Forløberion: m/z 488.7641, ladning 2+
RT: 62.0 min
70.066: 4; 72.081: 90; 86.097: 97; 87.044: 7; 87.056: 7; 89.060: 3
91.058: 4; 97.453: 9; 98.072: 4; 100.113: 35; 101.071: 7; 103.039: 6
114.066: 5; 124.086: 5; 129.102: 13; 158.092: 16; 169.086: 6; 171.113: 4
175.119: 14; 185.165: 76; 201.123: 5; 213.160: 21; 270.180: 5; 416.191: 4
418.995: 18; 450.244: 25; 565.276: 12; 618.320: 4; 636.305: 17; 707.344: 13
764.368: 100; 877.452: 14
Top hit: VLGAADFQR 99%
Matched intensity: 79%; Bonds covered: 7 of 8; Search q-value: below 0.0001; Organism: Chlamydomonas reinhardtii; Order taken from the database: F7-Q8
Assignments: 72.08: V immonium, 86.10: L/I immonium, 101.07: Q immonium, 158.09: y1-NH3+, 171.11: internal LG, 175.12: y1+, 185.17: a2+, 213.16: b2+, 270.18: b3+, 450.24: y3+, 565.28: y4+, 636.31: y5+, 707.34: y6+, 764.37: y7+, 877.45: y8+

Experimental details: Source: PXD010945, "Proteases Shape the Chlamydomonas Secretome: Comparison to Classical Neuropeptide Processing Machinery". Sample from Chlamydomonas reinhardtii. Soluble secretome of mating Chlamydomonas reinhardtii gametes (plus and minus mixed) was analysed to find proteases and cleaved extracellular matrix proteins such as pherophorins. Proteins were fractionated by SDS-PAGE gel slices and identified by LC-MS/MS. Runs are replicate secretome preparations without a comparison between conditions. Conditions of this sample: material: soluble secretome of mating gametes; extract: SDS-PAGE gel slice, tryptic digest. The enzyme used for digestion was trypsin. These spectra were measured on Orbitrap Fusion.